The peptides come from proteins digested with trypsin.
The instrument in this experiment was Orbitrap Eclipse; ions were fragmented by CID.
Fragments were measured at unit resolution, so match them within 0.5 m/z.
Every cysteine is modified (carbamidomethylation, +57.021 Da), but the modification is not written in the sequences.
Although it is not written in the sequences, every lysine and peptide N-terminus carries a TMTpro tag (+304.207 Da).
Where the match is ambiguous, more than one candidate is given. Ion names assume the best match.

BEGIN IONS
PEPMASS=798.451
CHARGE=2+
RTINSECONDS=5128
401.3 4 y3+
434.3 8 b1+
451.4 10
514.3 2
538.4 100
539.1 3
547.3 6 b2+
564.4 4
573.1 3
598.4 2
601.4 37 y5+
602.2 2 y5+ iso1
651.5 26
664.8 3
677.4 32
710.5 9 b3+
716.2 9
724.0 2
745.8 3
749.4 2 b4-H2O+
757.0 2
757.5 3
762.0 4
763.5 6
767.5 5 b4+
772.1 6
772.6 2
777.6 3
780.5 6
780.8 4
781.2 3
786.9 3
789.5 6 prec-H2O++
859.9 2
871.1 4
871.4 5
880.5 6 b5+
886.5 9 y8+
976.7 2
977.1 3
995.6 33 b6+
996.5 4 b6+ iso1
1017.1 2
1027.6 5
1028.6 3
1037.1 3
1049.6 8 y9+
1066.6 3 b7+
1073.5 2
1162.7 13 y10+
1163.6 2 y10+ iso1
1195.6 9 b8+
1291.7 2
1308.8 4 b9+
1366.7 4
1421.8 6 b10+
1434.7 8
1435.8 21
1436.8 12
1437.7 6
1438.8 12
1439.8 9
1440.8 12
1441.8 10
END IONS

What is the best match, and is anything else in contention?
1. ELYGIDAEILR (prob. 0.99)

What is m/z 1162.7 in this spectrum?
m/z: 1162.7 | Ion: y10+ | Description: the last 10 residues (LYGIDAEILR), charge 1+

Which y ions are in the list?
y3, y5, y8, y9 and y10.

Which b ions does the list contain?
b1, b2, b3, b4, b5, b6, b7, b8, b9 and b10.